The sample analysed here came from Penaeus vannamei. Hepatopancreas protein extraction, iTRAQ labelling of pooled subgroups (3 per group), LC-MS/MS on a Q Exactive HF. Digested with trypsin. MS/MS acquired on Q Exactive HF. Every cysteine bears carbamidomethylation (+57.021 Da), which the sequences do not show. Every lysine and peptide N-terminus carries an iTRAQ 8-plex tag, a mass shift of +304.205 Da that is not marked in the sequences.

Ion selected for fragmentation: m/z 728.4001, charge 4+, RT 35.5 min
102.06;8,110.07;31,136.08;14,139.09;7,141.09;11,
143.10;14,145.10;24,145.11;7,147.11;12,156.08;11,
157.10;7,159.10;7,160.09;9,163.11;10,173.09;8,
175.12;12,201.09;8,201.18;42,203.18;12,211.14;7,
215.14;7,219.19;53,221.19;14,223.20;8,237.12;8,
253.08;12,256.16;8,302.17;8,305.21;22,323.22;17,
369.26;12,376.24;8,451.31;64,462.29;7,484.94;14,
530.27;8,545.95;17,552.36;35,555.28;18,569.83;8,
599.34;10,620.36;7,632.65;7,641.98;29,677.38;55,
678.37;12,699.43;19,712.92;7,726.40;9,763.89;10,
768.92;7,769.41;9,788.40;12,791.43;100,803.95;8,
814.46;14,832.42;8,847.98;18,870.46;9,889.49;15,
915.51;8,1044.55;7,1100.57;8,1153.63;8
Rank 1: KGESQTNVEITAETDFTK
Match confidence: 0.99
Other possibilities: none found
Mods: only the fixed ones
Error: -1.3 ppm
Explained intensity: 38%
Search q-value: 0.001
Measured neutral mass: 2909.571 Da
Stretches of unproven order: G2-E3, S4-Q5, V8-E9, T11-A12
Peak assignments:
b9(2+) 791.43
y1 451.31
b7(2+) 677.38
y2 552.36
y3 699.43
b10(2+) 847.98
b11-18(2+) 889.49
y4 814.46
b1(2+) 369.26
y5 915.51
Imm-E 102.06
b5(2+) 569.83
b3(2+) 462.29
b6(2+) 620.36
y6 1044.55